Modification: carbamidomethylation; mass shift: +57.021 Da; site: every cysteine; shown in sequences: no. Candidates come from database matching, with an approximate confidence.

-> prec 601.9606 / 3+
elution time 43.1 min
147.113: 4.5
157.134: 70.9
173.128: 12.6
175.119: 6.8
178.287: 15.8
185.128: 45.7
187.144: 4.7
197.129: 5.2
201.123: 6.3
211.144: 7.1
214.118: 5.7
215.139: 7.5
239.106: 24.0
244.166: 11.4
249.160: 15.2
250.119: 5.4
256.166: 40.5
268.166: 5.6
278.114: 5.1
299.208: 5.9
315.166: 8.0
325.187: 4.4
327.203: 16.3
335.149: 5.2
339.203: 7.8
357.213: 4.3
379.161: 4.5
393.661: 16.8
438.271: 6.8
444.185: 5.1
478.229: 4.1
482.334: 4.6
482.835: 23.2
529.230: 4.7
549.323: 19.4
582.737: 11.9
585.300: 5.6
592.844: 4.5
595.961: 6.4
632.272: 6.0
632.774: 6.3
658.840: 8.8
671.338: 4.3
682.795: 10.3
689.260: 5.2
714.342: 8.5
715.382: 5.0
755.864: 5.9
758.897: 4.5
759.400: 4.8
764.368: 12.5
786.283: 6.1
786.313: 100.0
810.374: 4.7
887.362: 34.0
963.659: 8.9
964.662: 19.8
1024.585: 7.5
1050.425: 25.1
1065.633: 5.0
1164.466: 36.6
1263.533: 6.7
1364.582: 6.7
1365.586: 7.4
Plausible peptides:
1) ALAAITVNYTPCGHCR - confident, 99%
Chemical formula: C76H122N24O23S2
Precursor error: +2.4 ppm
Intensity explained: 68%
Backbone bonds with an ion: 13 of 15
Species: Escherichia coli
Observed mass: 1802.860 Da
Residues the ladder does not order: A1-L2, G13-H14
Ion assignments: 786.313 is y6, 157.134 is a2, 185.128 is b2, 256.166 is b3, 1164.466 is y9, 887.362 is y7, 1050.425 is y8, 393.661 is y6^2+, 327.203 is b4, 173.128 is int(TV-CO), 582.737 is y9^2+, 682.795 is y11^2+, 315.166 is int(TVN), 215.139 is int(IT), 1365.586 is y11 isotope, 175.119 is y1, 1364.582 is y11, 1263.533 is y10, 595.961 is prec-H2O^3+, 632.774 is y10^2+ isotope, 201.123 is int(TV), 632.272 is y10^2+, 299.208 is a4, 214.118 is int(VN), 250.119 is int(NY-CO), 335.149 is y2, 689.260 is y5, 197.129 is int(IT-H2O), 444.185 is y7^2+, 278.114 is int(NY), 810.374 is y14^2+, 529.230 is y4, 187.144 is int(IT-CO), 379.161 is int(NYT), 357.213 is int(AAIT), 478.229 is int(TVNY)

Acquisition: Species sampled: Escherichia coli. Conditions of this sample: run type: fraction series; strain: K12; material: affinity pull-down eluate from cell lysate; genotype: SPA-tagged rpoB; treatment: anti-FLAG pull-down, bait RpoB; extract: sulfo-SDA crosslinked tryptic peptides, peptide size exclusion fraction; fraction: SEC fraction 10. Protein digestion was performed with trypsin. The instrument in this experiment was Orbitrap Fusion Lumos.